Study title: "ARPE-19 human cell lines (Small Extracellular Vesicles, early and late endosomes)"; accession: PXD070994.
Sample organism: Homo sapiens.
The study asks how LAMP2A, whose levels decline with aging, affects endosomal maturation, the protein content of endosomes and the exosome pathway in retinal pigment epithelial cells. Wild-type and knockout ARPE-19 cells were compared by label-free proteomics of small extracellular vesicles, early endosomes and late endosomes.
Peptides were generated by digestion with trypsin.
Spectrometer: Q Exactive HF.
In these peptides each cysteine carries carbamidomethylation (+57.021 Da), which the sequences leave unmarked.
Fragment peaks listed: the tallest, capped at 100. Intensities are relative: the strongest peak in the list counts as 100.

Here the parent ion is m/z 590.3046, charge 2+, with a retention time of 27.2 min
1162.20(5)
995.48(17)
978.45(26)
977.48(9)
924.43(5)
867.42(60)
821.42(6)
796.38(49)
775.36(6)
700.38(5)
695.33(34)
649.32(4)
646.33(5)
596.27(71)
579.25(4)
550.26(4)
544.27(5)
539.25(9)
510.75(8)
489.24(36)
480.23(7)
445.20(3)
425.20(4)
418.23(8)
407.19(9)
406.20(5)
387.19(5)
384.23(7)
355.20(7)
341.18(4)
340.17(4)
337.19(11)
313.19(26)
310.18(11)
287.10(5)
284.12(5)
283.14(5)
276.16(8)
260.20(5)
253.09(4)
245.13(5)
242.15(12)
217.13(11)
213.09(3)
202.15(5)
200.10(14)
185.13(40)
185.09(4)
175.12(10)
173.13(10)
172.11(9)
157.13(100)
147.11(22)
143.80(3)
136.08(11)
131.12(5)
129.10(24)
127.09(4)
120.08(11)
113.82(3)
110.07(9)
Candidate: ALQATVGNS(fo)YK
Confidence: 0.90
Modified residues: formylation on S9
Formula: C51H82N14O18
Monoisotopic mass: 1178.5932 Da
Precursor error: +1.3 ppm
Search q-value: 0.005
Protein's organism: Homo sapiens
Peak annotations: 129.10 -> y1-H2O+, 136.08 -> immonium Y, 147.11 -> y1+, 157.13 -> a2+, 172.11 -> int QA-CO, 185.13 -> b2+, 200.10 -> int QA, 242.15 -> int LQ, 287.10 -> int GNS(fo), 310.18 -> y2+, 313.19 -> b3+, 384.23 -> b4+, 407.19 -> y3-H2O+, 425.20 -> y3+, 489.24 -> y9-H2O++, 539.25 -> y4+, 596.27 -> y5+, 695.33 -> y6+, 796.38 -> y7+, 867.42 -> y8+, 978.45 -> y9-NH3+, 995.48 -> y9+